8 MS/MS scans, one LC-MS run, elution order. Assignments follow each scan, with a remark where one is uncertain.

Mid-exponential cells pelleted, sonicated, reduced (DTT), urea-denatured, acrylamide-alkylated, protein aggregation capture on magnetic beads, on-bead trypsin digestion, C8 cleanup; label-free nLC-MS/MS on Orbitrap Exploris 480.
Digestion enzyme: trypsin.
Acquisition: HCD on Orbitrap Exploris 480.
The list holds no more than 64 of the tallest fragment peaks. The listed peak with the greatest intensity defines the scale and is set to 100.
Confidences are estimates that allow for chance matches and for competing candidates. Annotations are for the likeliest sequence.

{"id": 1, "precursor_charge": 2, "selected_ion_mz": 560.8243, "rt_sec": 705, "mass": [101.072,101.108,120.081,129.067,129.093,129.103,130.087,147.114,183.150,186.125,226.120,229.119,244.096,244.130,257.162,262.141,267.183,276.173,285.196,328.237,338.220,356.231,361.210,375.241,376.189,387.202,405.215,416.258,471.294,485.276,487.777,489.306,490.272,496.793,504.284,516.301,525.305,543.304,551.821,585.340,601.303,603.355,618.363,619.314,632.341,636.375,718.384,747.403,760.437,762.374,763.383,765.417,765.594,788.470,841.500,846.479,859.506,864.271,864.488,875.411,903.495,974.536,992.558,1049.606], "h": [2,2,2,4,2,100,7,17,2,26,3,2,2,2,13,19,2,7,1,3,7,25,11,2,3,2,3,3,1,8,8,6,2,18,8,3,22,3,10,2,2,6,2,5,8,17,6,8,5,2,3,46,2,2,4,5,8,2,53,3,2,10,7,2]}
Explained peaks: 147.114 -> y1; 262.141 -> y2; 361.210 -> y3; 489.306 -> y4; 636.375 -> y5; 765.417 -> y6; 864.488 -> y7; 496.793 -> y8++; 1049.606 -> y9; 525.305 -> y9++; 129.067 -> b2; 257.162 -> b3; 356.231 -> b4; 485.276 -> b5; 632.341 -> b6; 760.437 -> b7; 859.506 -> b8; 974.536 -> b9; 487.777 -> b9++; 129.103 -> y1-H2O; 130.087 -> y1-NH3; 244.130 -> y2-H2O; 471.294 -> y4-H2O; 618.363 -> y5-H2O; 747.403 -> y6-H2O; 846.479 -> y7-H2O; 516.301 -> y9-H2O++; 338.220 -> b4-H2O; 841.500 -> b8-H2O; 101.072 -> a2; 328.237 -> a4; 551.821 -> precursor-H2O++; 186.125 -> internal GK; 229.119 -> internal VE; 276.173 -> internal FK; 285.196 -> internal GKV; 375.241 -> internal FKV; 376.189 -> internal VEF; 387.202 -> internal EFK-H2O; 405.215 -> internal EFK; 490.272 -> internal FKVD; 504.284 -> internal KVEF; 101.108 -> imm. K; 120.081 -> imm. F
Sequence: AGKVEFKVDK, probability 99%
Source protein: Large ribosomal subunit protein uL1 (rplA, A0A4P6HIM8); Location: 158-167

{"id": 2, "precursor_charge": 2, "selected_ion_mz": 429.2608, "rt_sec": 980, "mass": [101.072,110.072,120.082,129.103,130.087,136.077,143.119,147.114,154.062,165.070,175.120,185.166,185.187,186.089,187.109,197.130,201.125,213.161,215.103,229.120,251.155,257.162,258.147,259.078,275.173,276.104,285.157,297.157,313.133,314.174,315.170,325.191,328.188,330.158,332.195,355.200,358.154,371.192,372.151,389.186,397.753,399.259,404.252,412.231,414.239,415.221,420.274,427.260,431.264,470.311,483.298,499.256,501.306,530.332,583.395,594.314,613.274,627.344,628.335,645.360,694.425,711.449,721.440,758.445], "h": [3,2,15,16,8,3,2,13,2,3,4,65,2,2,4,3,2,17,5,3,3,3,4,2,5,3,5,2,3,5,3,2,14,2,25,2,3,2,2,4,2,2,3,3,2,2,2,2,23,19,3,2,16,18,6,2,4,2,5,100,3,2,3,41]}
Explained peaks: 147.114 -> y1; 275.173 -> y2; 332.195 -> y3; 431.264 -> y4; 530.332 -> y5; 645.360 -> y6; 758.445 -> y7; 213.161 -> b2; 328.188 -> b3; 427.260 -> b4; 129.103 -> y1-H2O; 130.087 -> y1-NH3; 257.162 -> y2-H2O; 258.147 -> y2-NH3; 315.170 -> y3-NH3; 414.239 -> y4-NH3; 627.344 -> y6-H2O; 628.335 -> y6-NH3; 185.166 -> a2; 399.259 -> a4; 186.089 -> internal GQ; 187.109 -> internal DV-CO; 201.125 -> internal LD-CO; 215.103 -> internal DV; 229.120 -> internal LD; 285.157 -> internal VGQ; 314.174 -> internal DVV; 371.192 -> internal DVVG; 101.072 -> imm. Q
Sequence: VLDVVGQK, probability 99%
Source protein: 3-isopropylmalate dehydrogenase (leuB, A0A4P6HS71); Location: 24-31

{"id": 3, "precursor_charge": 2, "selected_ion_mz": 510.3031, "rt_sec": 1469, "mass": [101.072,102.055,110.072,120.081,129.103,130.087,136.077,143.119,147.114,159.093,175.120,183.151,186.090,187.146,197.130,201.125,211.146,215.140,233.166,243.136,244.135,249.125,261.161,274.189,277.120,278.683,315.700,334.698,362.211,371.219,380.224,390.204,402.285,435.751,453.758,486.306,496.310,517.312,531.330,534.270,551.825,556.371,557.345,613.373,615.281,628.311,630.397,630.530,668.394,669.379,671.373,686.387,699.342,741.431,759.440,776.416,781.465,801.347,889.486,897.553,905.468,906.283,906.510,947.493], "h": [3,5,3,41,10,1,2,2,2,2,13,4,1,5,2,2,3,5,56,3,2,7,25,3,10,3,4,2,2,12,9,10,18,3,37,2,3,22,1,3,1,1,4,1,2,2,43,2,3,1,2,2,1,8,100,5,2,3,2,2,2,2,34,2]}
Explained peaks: 175.120 -> y1; 274.189 -> y2; 402.285 -> y3; 517.312 -> y4; 630.397 -> y5; 315.700 -> y5++; 759.440 -> y6; 380.224 -> y6++; 906.510 -> y7; 453.758 -> y7++; 261.161 -> b2; 390.204 -> b3; 613.373 -> y5-NH3; 741.431 -> y6-H2O; 371.219 -> y6-H2O++; 889.486 -> y7-NH3; 233.166 -> a2; 362.211 -> a3; 215.140 -> internal EL-CO; 243.136 -> internal EL; 249.125 -> internal FE-CO; 277.120 -> internal FE; 102.055 -> imm. E; 120.081 -> imm. F
Sequence: LFELDKVR, probability 99%
Source protein: ATP-dependent Clp protease ATP-binding subunit ClpX (clpX, A0A4P6I2L7); Location: 337-344

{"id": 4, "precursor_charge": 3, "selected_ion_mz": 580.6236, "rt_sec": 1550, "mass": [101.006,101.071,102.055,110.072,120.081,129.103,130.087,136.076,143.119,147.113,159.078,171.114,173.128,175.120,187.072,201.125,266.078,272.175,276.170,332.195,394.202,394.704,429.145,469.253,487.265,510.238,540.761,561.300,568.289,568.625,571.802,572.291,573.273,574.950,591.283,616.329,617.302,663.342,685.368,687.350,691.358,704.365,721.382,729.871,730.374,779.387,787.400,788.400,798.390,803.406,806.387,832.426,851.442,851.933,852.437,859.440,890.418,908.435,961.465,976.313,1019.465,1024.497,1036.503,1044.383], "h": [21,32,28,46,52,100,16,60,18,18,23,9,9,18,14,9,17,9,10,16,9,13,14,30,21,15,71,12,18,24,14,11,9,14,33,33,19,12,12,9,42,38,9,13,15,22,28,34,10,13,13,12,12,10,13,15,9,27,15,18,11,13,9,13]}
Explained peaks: 147.113 -> y1; 332.195 -> y3; 469.253 -> y4; 616.329 -> y5; 779.387 -> y6; 908.435 -> y7; 1036.503 -> y8; 806.387 -> y13++; 276.170 -> b2; 591.283 -> b5; 704.365 -> b6; 832.426 -> b7; 961.465 -> b8; 129.103 -> y1-H2O; 130.087 -> y1-NH3; 201.125 -> y2-NH3; 890.418 -> y7-H2O; 1019.465 -> y8-NH3; 510.238 -> y8-NH3++; 573.273 -> b5-H2O; 687.350 -> b6-NH3; 574.950 -> precursor-NH3+++; 101.071 -> imm. Q; 102.055 -> imm. E; 110.072 -> imm. H; 120.081 -> imm. F; 136.076 -> imm. Y
Sequence: KFEEGLQEYFHNAK, probability 99%
Source protein: ATP synthase subunit alpha (atpA, A0A4P6HP40); Location: 455-468

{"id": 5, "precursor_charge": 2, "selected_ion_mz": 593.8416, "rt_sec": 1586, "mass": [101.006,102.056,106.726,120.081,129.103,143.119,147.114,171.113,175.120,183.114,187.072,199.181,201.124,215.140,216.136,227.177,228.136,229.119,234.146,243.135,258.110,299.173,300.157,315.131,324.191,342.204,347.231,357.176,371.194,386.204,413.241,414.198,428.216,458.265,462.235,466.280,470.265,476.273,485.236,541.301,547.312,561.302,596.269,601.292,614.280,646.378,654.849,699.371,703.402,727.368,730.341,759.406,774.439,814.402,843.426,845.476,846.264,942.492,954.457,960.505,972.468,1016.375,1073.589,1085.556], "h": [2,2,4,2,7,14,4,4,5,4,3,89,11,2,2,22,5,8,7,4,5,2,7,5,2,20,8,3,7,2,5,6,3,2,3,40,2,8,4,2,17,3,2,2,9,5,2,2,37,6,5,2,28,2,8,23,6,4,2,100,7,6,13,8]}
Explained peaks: 147.114 -> y1; 234.146 -> y2; 347.231 -> y3; 476.273 -> y4; 547.312 -> y5; 646.378 -> y6; 703.402 -> y7; 774.439 -> y8; 845.476 -> y9; 960.505 -> y10; 1073.589 -> y11; 227.177 -> b2; 342.204 -> b3; 413.241 -> b4; 541.301 -> b6; 129.103 -> y1-H2O; 216.136 -> y2-H2O; 458.265 -> y4-H2O; 942.492 -> y10-H2O; 324.191 -> b3-H2O; 199.181 -> a2; 143.119 -> internal VA-CO; 171.113 -> internal VA; 183.114 -> internal LS-H2O; 187.072 -> internal DA; 201.124 -> internal LS; 215.140 -> internal EL-CO; 228.136 -> internal AGV; 229.119 -> internal ID; 243.135 -> internal EL; 258.110 -> internal DAA; 299.173 -> internal AAGV; 300.157 -> internal IDA; 315.131 -> internal DAAG; 357.176 -> internal GVAE; 371.194 -> internal IDAA; 102.056 -> imm. E
Sequence: IIDAAGVAELSK, probability 99%
Source protein: Large ribosomal subunit protein uL10 (rplJ, A0A4P6HP54); Location: 115-126

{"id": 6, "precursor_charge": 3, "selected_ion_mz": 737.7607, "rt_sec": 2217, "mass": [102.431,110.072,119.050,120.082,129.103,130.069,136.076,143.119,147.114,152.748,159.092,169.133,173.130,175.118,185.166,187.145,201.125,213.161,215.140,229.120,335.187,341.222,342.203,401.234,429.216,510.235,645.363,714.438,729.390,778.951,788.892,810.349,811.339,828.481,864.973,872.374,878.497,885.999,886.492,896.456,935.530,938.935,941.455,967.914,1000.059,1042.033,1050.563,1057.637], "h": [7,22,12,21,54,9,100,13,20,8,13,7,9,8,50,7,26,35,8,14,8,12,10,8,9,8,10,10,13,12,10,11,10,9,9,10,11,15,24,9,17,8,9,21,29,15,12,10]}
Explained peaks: 147.114 -> y1; 187.145 -> y3++; 714.438 -> y13++; 778.951 -> y14++; 828.481 -> y15++; 885.999 -> y16++; 935.530 -> y17++; 1000.059 -> y18++; 213.161 -> b2; 342.203 -> b3; 129.103 -> y1-H2O; 185.166 -> a2
Sequence: IVEVDVEGNSILDKEVVILK, probability 90%
Source protein: Outer membrane protein assembly factor BamA (bamA, A0A4P6HHS7); Location: 160-179

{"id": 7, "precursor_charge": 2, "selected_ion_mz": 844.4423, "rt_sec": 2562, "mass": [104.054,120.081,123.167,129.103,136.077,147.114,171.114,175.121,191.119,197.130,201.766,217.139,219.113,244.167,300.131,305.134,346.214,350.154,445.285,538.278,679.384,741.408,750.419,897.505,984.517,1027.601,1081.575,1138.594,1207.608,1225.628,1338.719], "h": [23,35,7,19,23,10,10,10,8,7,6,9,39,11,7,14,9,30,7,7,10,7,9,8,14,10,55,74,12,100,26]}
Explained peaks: 175.121 -> y1; 679.384 -> y5; 750.419 -> y6; 984.517 -> y8; 1081.575 -> y9; 1138.594 -> y10; 1225.628 -> y11; 1338.719 -> y12; 219.113 -> b2; 350.154 -> b3; 1207.608 -> y11-H2O; 191.119 -> a2; 104.054 -> imm. M; 120.081 -> imm. F; 136.077 -> imm. Y
Sequence: FAMLSGPSFAYEVIR, probability 90%
Source protein: Glycerol-3-phosphate dehydrogenase [NAD(P)+] (gpsA, A0A4P6HQN9); Location: 130-144

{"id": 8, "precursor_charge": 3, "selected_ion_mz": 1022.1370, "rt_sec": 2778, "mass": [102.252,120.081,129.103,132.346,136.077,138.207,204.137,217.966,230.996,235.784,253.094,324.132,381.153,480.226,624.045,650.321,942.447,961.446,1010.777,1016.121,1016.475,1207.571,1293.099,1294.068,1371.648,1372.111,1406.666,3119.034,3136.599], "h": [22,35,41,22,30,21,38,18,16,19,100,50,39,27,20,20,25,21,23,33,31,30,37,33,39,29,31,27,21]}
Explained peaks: 204.137 -> y2; 650.321 -> y6; 1293.099 -> y22++; 1406.666 -> y25++; 253.094 -> b2; 324.132 -> b3; 381.153 -> b4; 480.226 -> b5; 129.103 -> y1-H2O; 1016.475 -> precursor-NH3+++; 120.081 -> imm. F; 136.077 -> imm. Y
Sequence: DHAGVGDFYGM(+15.99)FEAQEIFDRIPYADGK, probability 60%